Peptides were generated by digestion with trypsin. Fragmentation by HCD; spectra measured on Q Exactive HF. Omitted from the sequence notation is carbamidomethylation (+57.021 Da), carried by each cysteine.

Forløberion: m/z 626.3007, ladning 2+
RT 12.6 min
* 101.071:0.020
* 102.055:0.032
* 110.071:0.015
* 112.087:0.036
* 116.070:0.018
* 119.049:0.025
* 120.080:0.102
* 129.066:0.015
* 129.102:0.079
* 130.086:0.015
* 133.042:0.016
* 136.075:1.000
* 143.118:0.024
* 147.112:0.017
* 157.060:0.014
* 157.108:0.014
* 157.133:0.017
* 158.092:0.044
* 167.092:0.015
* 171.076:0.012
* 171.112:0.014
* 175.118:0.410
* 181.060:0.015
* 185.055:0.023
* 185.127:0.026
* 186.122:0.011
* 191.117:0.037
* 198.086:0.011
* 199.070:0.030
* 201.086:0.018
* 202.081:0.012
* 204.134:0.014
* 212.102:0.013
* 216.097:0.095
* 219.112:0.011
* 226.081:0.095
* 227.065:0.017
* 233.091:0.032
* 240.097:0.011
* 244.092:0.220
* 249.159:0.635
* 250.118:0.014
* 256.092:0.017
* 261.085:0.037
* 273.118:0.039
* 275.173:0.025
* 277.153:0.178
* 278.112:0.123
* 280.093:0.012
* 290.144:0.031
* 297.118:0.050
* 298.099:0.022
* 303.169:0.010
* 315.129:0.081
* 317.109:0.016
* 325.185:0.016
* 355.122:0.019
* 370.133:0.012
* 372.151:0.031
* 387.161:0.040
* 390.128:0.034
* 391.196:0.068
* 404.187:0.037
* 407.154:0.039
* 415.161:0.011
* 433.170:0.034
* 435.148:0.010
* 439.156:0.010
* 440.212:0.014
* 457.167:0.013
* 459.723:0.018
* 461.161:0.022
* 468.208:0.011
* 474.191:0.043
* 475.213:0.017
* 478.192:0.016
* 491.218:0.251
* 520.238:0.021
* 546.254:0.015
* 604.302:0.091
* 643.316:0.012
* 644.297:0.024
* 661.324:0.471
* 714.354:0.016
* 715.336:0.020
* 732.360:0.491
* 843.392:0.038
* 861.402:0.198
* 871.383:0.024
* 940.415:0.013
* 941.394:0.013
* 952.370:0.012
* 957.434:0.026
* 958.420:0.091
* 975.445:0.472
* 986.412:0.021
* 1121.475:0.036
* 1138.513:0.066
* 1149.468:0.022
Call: LYNEAGISNDR, almost certain
Chemical formula: C52H82N16O20
Precursor error: -1.8 ppm
Bonds covered: 10 of 10
Measured neutral mass: 1250.587 Da
Stretches of unproven order: none
Explained peaks: 136.075 is Y immonium; 249.159 is a2; 732.360 is y7; 975.445 is y9; 661.324 is y6; 175.118 is y1; 491.218 is y4; 244.092 is int. NE; 861.402 is y8; 277.153 is b2; 278.112 is int. YN; 226.081 is int. NE-H2O; 216.097 is int. NE-CO; 958.420 is y9-NH3; 604.302 is y5; 315.129 is int. NEA; 391.196 is b3; 1138.513 is y10; 297.118 is int. NEA-H2O; 158.092 is y1-NH3; 474.191 is y4-NH3; 387.161 is y3-NH3; 407.154 is int. YNE; 273.118 is y2-NH3; 843.392 is y8-H2O; 404.187 is y3; 1121.475 is y10-NH3; 112.087 is R-NH3 immonium; 102.055 is E immonium; 372.151 is int. NEAG; 290.144 is y2; 957.434 is y9-H2O; 143.118 is int. GI-CO; 644.297 is y6-NH3; 520.238 is b4; 715.336 is y7-NH3; 101.071 is int. AG-CO; 201.086 is int. EA; 317.109 is int. SND; 478.192 is int. YNEA; 714.354 is y7-H2O; 129.066 is int. AG; 157.108 is y1-H2O; 171.112 is int. GI; 250.118 is int. YN-CO; 202.081 is int. SN; 643.316 is y6-H2O